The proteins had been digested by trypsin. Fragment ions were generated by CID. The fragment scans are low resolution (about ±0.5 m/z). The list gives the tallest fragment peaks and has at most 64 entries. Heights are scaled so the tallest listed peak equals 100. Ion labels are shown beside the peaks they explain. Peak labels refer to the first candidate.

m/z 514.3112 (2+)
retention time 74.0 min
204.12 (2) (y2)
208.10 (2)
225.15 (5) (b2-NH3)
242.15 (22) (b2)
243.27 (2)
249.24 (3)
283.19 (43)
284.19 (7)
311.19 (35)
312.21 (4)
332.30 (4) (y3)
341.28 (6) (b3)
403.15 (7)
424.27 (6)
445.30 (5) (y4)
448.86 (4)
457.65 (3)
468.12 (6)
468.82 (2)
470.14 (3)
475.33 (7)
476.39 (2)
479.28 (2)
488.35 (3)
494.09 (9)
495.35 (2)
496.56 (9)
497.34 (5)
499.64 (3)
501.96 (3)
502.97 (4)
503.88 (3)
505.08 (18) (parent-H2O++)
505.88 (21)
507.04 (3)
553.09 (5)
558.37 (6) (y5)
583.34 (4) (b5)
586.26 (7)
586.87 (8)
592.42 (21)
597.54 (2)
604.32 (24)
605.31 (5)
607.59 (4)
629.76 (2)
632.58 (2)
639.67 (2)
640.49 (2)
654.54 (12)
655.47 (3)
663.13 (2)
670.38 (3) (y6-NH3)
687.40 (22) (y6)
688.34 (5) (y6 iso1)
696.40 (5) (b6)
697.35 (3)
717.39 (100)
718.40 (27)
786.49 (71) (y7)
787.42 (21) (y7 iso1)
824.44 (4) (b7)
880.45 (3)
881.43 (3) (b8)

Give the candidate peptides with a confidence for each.
1. LQVELLQGK (99%)

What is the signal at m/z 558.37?
The ion y5 gives the peak at m/z 558.37; it corresponds to the last 5 residues (LLQGK), charge 1+.